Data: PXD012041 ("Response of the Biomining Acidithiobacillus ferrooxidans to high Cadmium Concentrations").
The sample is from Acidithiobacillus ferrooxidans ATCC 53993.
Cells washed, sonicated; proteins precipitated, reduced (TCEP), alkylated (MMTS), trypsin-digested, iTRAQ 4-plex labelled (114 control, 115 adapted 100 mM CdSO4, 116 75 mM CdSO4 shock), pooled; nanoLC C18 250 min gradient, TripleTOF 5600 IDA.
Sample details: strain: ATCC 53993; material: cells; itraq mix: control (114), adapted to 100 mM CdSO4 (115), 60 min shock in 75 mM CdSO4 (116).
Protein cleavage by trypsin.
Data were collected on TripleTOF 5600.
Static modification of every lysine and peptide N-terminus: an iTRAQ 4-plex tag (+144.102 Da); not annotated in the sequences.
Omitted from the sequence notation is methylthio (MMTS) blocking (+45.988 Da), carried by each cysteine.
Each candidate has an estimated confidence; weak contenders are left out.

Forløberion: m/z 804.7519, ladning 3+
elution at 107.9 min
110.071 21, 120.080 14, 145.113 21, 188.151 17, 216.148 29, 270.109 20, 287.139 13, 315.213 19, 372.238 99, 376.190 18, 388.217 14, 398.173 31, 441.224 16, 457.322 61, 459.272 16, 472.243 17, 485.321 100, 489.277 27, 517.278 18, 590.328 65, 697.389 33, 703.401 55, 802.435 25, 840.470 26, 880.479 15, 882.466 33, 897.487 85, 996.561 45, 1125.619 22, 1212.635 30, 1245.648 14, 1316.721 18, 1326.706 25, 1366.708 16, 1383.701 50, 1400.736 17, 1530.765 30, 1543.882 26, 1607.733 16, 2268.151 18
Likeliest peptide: AVGLPDGQFGNSEVGHLTLGSGR (99%)
Modifications: only the fixed ones
Elemental formula: C101[13C]3H166N31[15N]O34
Intensity explained: 67%
Protein: 2,3-bisphosphoglycerate-independent phosphoglycerate mutase (gpmI-1, B7JBS1)
Position in protein: 51-73
Organism: Acidithiobacillus ferrooxidans
Explained peaks: 110.071 (imm H), 120.080 (imm F), 188.151 (a1), 216.148 (b1), 270.109 (internal-PDG), 315.213 (b2), 372.238 (b3), 376.190 (y4), 485.321 (b4), 489.277 (y5), 590.328 (y6), 697.389 (b6), 703.401 (y7), 840.470 (y8), 880.479 (y9-17), 897.487 (y9), 996.561 (y10), 1125.619 (y11), 1212.635 (y12), 1383.701 (y14), 1530.765 (y15)